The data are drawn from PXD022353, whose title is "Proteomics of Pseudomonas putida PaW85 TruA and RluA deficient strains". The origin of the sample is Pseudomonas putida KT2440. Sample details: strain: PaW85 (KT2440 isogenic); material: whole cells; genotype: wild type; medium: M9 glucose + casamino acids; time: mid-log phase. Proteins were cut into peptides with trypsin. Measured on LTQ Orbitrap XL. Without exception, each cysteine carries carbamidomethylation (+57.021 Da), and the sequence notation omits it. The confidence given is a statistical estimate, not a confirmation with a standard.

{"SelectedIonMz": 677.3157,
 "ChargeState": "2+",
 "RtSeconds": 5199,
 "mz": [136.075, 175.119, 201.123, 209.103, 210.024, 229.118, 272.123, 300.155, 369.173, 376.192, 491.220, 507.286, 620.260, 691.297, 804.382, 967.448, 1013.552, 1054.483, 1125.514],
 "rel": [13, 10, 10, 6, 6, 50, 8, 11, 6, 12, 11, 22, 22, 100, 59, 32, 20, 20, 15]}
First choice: LDASYIAEDNSR
Confidence: confident, 99%
Competing matches: none in contention
Molecular formula: C56H88N16O23 | Calculated mass: 1352.6208 Da | Error: -2.9 ppm | Matched intensity: 86% | Species: Pseudomonas putida
Peak labels: 136.075 = imm Y | 175.119 = y1 | 201.123 = a2 | 229.118 = b2 | 300.155 = b3 | 369.173 = b4-H2O | 376.192 = y3 | 491.220 = y4 | 620.260 = y5 | 691.297 = y6 | 804.382 = y7 | 967.448 = y8 | 1054.483 = y9 | 1125.514 = y10